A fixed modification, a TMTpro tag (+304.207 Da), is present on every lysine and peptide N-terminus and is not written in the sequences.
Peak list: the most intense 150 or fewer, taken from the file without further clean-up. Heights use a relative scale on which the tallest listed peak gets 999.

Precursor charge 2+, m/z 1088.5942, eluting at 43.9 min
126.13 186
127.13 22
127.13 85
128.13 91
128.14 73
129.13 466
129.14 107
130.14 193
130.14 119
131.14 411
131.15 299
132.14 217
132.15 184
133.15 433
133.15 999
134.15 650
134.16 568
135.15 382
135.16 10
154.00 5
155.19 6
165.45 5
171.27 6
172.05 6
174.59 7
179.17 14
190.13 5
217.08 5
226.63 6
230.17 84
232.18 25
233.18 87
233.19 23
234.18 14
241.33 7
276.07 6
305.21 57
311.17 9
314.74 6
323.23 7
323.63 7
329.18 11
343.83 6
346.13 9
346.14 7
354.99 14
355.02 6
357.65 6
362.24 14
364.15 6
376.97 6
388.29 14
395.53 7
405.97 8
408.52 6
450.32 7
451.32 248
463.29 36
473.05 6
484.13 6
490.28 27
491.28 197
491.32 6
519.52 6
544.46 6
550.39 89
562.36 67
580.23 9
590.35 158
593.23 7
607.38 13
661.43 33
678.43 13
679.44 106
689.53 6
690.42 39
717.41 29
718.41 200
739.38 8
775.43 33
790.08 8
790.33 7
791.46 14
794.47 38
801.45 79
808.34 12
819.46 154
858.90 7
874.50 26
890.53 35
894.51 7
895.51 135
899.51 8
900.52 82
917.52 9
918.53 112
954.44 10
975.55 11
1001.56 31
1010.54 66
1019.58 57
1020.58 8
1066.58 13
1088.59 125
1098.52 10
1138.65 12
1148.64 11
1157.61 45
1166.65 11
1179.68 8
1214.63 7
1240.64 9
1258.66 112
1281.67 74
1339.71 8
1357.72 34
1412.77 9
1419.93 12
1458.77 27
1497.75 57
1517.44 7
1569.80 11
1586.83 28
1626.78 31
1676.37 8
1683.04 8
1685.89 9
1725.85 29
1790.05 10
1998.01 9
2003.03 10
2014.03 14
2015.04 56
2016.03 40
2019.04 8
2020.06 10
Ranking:
  GEVQTVTFDTDEVK (prob. 99%)
Modified residues: only the fixed ones | Formula: C83[13C]14H156N18[15N]4O33 | Theoretical neutral mass: 2175.1556 Da | Intensity explained: 90% | Bond coverage: 13 of 13 | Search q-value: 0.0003 | Precursor neutral mass: 2175.174 Da
Fragment matches: reporter ion at 126.13; reporter ion at 127.13; reporter ion at 127.13; reporter ion at 128.13; reporter ion at 128.14; reporter ion at 129.13; reporter ion at 129.14; reporter ion at 130.14; reporter ion at 130.14; reporter ion at 131.14; reporter ion at 131.15; reporter ion at 132.14; reporter ion at 132.15; reporter ion at 133.15; reporter ion at 133.15; reporter ion at 134.15; reporter ion at 134.16; reporter ion at 135.15; reporter ion at 135.16; int. DT at 217.08; intact tag at 305.21; int. VQT-H2O at 311.17; int. VQT at 329.18; int. TDE at 346.13; int. TFD-H2O at 346.14; b1 at 362.24; int. TFD at 364.15; y1 at 451.32; a2 at 463.29; b2 at 491.28; y2 at 550.39; a3 at 562.36; b3 at 590.35; y3-H2O at 661.43; y3 at 679.44; a4 at 690.42; b4 at 718.41; a5 at 791.46; y4 at 794.47; b5-H2O at 801.45; b5 at 819.46; a6 at 890.53; y5 at 895.51; b6-H2O at 900.52; b6 at 918.53; b7-H2O at 1001.56; y6 at 1010.54; b7 at 1019.58; b7 13C at 1020.58; p++ at 1088.59; a8 at 1138.65; b8-H2O at 1148.64; y7 at 1157.61; b8 at 1166.65; y8-H2O at 1240.64; y8 at 1258.66; b9 at 1281.67; y9-H2O at 1339.71; y9 at 1357.72; y10 at 1458.77; b11 at 1497.75; y11-NH3 at 1569.80; y11 at 1586.83; b12 at 1626.78; y12 at 1685.89; b13 at 1725.85

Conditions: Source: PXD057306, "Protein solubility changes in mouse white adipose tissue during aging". The analysed material came from Mus musculus. Sample conditions: run type: fraction series; material: white adipose tissue; fraction: basic pH reverse phase fraction 19. Digestion protease: trypsin. Setup: Q Exactive HF, HCD.